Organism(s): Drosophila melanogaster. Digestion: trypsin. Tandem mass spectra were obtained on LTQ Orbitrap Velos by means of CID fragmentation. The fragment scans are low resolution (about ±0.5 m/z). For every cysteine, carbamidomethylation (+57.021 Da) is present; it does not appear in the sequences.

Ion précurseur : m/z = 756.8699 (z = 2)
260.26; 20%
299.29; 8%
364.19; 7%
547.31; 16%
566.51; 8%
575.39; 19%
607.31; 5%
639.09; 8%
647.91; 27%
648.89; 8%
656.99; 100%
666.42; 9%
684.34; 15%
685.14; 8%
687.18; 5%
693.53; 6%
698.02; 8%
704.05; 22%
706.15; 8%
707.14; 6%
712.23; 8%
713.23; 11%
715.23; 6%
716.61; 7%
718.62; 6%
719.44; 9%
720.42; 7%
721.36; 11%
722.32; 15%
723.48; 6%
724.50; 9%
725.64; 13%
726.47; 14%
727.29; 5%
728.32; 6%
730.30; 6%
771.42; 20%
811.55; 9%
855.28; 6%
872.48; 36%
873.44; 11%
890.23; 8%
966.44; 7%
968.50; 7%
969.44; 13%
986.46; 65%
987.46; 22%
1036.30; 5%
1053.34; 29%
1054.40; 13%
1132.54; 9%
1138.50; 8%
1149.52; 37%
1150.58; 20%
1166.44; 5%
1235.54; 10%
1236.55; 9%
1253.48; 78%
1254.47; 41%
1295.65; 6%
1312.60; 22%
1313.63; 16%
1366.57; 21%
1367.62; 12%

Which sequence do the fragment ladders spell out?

Precursor (2+) at m/z 756.8699: neutral mass 1511.725 Da.

Start at 19.018 (water plus a proton) and follow the y series from the C-terminus:
y2 260.26: +241.24 = a mass that would fit K/Q + L/I
y(n) 547.31: +287.05 = a mass that would fit M + R, or T + W
y(n) 684.34: +137.03 = H
y(n) 771.42: +87.08 = S
y(n) 872.48: +101.06 = T
y(n) 986.46: +113.98 = N
y(n) 1149.52: +163.06 = Y
y(n) 1312.60: +163.08 = Y
Subtract the last y ion from the whole peptide (MH+): 200.13 = a mass that would fit A + E, or L/I + S, or T + V

From the N-terminus, the b series, with one proton (1.007) as its origin:
b(n) 364.19: +363.18 = residues not identified by this step
b(n) 966.44: +602.25 = residues not identified by this step
b(n) 1138.50: +172.06 = a mass that would fit A + T, or D + G
b(n) 1253.48: +114.98 = D
b(n) 1366.57: +113.09 = L/I
What remains between the final b ion and the whole peptide (MH+, less water)? 128.15 = K/Q

Together the steps give <200.13>YYNTSH<172.06>DL(K/Q), with each open stretch written as its mass. Any L could be I.

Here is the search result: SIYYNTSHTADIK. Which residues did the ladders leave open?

SI accounts for the 200.13 gap (calc. 200.116).
TA accounts for the 172.06 gap (calc. 172.085).
Peptide mass: 1511.726 Da (calculated).

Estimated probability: 0.99
Annotated peaks: y2 (260.26); y5 (547.31); y6 (684.34); y7 (771.42); y8 (872.48); y9 (986.46); y10 (1149.52); y10^2+ (575.39); y11 (1312.60); y11^2+ (656.99); b3 (364.19); b8 (966.44); b10 (1138.50); b11 (1253.48); b12 (1366.57); y6-H2O (666.42); y9-H2O (968.50); y9-NH3 (969.44); y10-NH3 (1132.54); y11-NH3 (1295.65); y11-H2O^2+ (647.91); b11-H2O (1235.54); y6 isotope (685.14); y8 isotope (873.44); y9 isotope (987.46); y10 isotope (1150.58); b11-H2O isotope (1236.55); b11 isotope (1254.47); y11 isotope (1313.63); b12 isotope (1367.62)